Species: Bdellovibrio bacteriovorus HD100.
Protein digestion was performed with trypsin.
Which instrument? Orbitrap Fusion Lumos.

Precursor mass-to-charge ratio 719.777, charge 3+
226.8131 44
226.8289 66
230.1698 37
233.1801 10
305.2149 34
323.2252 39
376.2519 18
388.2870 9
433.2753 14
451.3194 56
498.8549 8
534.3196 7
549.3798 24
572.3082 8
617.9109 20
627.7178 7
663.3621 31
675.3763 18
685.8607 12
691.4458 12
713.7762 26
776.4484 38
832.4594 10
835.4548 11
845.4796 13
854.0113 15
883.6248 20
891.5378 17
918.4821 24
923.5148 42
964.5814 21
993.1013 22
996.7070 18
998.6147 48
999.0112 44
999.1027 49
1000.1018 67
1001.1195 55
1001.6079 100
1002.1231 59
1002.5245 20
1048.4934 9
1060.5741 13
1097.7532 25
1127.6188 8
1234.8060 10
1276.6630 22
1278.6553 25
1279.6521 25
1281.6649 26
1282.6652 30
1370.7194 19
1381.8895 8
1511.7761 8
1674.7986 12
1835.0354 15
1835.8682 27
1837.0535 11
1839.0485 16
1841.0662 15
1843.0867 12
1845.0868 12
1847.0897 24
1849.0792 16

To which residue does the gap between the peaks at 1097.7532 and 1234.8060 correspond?
That is a gap of 137.0528, so it matches histidine (H) (residue mass 137.0589).

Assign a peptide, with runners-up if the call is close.
[TMTpro]-AGTEIFHTLK[TMTpro]K[TMTpro]
Match confidence: very strong

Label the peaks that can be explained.
305.2149 is intact tag | 376.2519 is b1 | 433.2753 is b2 | 451.3194 is y1 | 498.8549 is y3^2 | 534.3196 is b3 | 549.3798 is y4^2 | 572.3082 is b8-18^2 | 617.9109 is y5^2 | 663.3621 is b4 | 691.4458 is y6^2 | 713.7762 is precursor-18^3 | 776.4484 is b5 | 854.0113 is b10^2 | 883.6248 is y2 | 891.5378 is y10^2 | 923.5148 is b6 | 996.7070 is y3 | 1060.5741 is b7 | 1097.7532 is y4 | 1234.8060 is y5 | 1381.8895 is y6

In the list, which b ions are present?
b1, b2, b3, b4, b5, b6, b7 and b10.